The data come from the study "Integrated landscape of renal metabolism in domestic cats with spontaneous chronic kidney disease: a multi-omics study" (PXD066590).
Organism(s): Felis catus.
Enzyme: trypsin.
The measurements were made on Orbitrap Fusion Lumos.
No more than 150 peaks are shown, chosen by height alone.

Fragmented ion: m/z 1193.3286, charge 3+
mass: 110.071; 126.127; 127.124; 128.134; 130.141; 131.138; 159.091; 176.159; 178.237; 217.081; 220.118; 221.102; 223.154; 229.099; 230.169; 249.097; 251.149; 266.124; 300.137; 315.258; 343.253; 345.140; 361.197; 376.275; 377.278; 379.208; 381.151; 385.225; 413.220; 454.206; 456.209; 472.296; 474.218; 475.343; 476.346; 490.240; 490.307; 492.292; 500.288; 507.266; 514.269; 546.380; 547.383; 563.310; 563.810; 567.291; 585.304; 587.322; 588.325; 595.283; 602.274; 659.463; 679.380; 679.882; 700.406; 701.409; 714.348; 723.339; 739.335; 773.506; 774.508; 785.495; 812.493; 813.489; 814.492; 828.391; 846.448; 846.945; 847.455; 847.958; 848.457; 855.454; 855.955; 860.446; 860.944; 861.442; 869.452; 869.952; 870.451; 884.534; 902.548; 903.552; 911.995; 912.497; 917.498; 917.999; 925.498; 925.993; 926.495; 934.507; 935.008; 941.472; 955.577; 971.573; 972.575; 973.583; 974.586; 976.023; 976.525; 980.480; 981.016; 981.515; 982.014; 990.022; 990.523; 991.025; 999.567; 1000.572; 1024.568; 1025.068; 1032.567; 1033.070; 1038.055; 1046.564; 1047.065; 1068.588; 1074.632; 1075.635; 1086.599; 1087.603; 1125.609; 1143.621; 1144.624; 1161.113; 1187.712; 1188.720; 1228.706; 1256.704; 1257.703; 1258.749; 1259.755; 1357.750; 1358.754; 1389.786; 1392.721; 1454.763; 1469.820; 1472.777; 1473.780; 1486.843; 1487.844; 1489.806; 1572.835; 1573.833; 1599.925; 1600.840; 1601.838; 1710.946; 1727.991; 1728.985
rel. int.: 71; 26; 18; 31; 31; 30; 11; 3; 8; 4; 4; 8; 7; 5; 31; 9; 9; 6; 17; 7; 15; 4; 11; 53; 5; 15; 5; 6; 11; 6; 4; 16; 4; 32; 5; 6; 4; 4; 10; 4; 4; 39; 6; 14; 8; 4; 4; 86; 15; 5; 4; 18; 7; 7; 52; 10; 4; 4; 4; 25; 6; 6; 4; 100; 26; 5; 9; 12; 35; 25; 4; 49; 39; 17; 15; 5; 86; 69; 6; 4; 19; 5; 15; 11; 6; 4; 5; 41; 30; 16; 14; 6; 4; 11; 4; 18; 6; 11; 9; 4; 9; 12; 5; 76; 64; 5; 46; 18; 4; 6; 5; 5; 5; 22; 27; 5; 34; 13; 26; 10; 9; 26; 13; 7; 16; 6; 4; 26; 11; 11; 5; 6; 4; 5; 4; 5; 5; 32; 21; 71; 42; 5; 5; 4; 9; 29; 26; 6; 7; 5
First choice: [TMT6plex]-LEDILWSGLTDQHIQLPMAITAENLAVK[TMT6plex]
Probability: 0.99
Competing matches: none
Error: +0.2 ppm
Matched intensity: 82%
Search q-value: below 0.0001
Taxon: Felis catus
Measured neutral mass: 3576.964 Da
Matched peaks: 110.07 (imm H) | 126.13 (tag reporter) | 127.12 (tag reporter) | 128.13 (tag reporter) | 130.14 (tag reporter) | 131.14 (tag reporter) | 159.09 (imm W) | 217.08 (TD internal) | 223.15 (HI-CO internal) | 229.10 (PM internal) | 230.17 (intact tag) | 251.15 (HI internal) | 266.12 (QH internal) | 300.14 (PMA internal) | 315.26 (a1+) | 343.25 (b1+) | 345.14 (TDQ internal) | 376.28 (y1+) | 377.28 (y1+ iso1) | 379.21 (QHI internal) | 381.15 (DQH internal) | 413.22 (LPMA internal) | 472.30 (b2+) | 475.34 (y2+) | 476.35 (y2+ iso1) | 492.29 (HIQL internal) | 500.29 (ILWS internal) | 507.27 (QHIQ internal) | 514.27 (PMAIT internal) | 546.38 (y3+) | 547.38 (y3+ iso1) | 585.30 (PMAITA internal) | 587.32 (b3+) | 588.33 (b3+ iso1) | 659.46 (y4+) | 700.41 (b4+) | 701.41 (b4+ iso1) | 773.51 (y5+) | 774.51 (y5+ iso1) | 785.50 (a5+) | 813.49 (b5+) | 814.49 (b5+ iso1) | 860.45 (b13-H2O++) | 860.94 (b13-H2O++ iso1) | 861.44 (b13-H2O++ iso2) | 869.45 (b13++) | 869.95 (b13++ iso1) | 870.45 (b13++ iso2) | 884.53 (y6-H2O+) | 902.55 (y6+) | 903.55 (y6+ iso1) | 925.99 (b14++) | 926.50 (b14++ iso1) | 955.58 (y7-H2O+) | 971.57 (a6+) | 972.58 (a6+ iso1) | 973.58 (y7+) | 974.59 (y7+ iso1) | 981.02 (b15-H2O++) | 981.52 (b15-H2O++ iso1) | 982.01 (b15-H2O++ iso2) | 990.02 (b15++) | 990.52 (b15++ iso1) | 991.03 (b15++ iso2) | 999.57 (b6+) | 1000.57 (b6+ iso1) | 1038.06 (b16-NH3++) | 1046.56 (b16++) | 1047.07 (b16++ iso1) | 1068.59 (b7-H2O+) | 1074.63 (y8+) | 1075.64 (y8+ iso1) | 1086.60 (b7+) | 1087.60 (b7+ iso1) | 1125.61 (b8-H2O+) | 1143.62 (b8+) | 1144.62 (b8+ iso1) | 1187.71 (y9+) | 1188.72 (y9+ iso1) | 1228.71 (a9+) | 1256.70 (b9+) | 1257.70 (b9+ iso1) | 1258.75 (y10+) | 1259.76 (y10+ iso1) | 1357.75 (b10+) | 1358.75 (b10+ iso1) | 1389.79 (y11+) | 1454.76 (b11-H2O+) | 1469.82 (y12-NH3+) | 1472.78 (b11+) | 1473.78 (b11+ iso1) | 1486.84 (y12+) | 1487.84 (y12+ iso1) | 1572.84 (a12+) | 1573.83 (a12+ iso1) | 1599.93 (y13+) | 1600.84 (b12+) | 1601.84 (b12+ iso1) | 1710.95 (y14-NH3+) | 1727.99 (y14+) | 1728.99 (y14+ iso1)